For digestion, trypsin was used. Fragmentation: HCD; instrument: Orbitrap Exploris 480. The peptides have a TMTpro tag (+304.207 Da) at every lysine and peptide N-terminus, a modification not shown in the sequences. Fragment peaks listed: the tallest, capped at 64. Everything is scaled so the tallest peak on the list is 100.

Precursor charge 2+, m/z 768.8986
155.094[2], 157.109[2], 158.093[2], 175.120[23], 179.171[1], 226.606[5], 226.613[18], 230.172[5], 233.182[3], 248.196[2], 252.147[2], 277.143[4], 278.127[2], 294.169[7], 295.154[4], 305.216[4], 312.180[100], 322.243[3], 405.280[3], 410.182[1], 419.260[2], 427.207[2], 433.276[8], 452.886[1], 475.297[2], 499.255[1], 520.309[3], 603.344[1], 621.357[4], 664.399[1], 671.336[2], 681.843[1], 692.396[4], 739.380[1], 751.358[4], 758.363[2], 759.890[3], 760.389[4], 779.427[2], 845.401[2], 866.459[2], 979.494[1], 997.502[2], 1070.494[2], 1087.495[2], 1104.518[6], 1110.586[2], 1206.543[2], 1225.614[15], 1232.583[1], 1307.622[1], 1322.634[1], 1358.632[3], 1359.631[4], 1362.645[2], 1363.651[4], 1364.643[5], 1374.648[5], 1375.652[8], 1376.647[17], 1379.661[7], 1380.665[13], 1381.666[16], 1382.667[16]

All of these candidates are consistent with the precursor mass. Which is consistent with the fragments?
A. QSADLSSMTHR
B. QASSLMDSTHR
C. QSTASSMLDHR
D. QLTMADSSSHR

Result: C, QSTASSMLDHR. The matched b and y ions number 8 for A, 7 for B, 17 for C and 7 for D.

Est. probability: 99%
Peak annotations:
312.180: y2
175.120: y1
1225.614: b9
433.276: b1
294.169: y2-H2O
1104.518: y10
621.357: b3
305.216: intact tag
295.154: y2-NH3
692.396: b4
760.389: p-NH3^2
520.309: b2
759.890: p-H2O^2
405.280: a1
1110.586: b8
845.401: y7
866.459: b6
779.427: b5
671.336: y5
1087.495: y10-NH3
997.502: b7
157.109: y1-H2O
758.363: y6
427.207: y3
158.093: y1-NH3
410.182: y3-NH3
603.344: b3-H2O
979.494: b7-H2O
664.399: a4
681.843: b10^2